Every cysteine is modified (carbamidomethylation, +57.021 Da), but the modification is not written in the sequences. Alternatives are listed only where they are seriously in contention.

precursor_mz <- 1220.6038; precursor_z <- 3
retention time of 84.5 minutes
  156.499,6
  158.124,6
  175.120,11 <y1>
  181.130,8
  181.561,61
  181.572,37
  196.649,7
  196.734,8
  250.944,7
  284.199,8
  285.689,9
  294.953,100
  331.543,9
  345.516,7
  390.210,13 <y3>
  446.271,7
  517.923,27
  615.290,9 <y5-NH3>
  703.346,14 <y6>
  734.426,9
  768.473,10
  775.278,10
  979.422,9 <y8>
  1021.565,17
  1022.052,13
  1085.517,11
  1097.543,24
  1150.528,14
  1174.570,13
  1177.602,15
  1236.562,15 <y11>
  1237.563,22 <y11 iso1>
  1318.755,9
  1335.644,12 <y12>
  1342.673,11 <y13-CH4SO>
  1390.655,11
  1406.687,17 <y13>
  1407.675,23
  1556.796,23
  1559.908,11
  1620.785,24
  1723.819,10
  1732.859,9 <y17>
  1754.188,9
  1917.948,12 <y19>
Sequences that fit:
#1 STATGPSEAVWYGPPK[+42.0106]AANLGGVAVSGLEM[+15.9949]AQNSQR, moderate, 80%
#2 [+42.0106]-STATGPSEAVWYGPPKAANLGGVAVSGLEM[+15.9949]AQNSQR, very weak, 10%
Taxon: Saccharomyces cerevisiae
Precursor neutral mass: 3658.790 Da

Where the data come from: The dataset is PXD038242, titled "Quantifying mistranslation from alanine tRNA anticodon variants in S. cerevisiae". The sample analysed here came from Saccharomyces cerevisiae. The sample: material: cells; medium: medium lacking leucine and uracil. The sample was digested using trypsin. Peptides were fragmented with HCD and the spectra were recorded on Orbitrap Eclipse.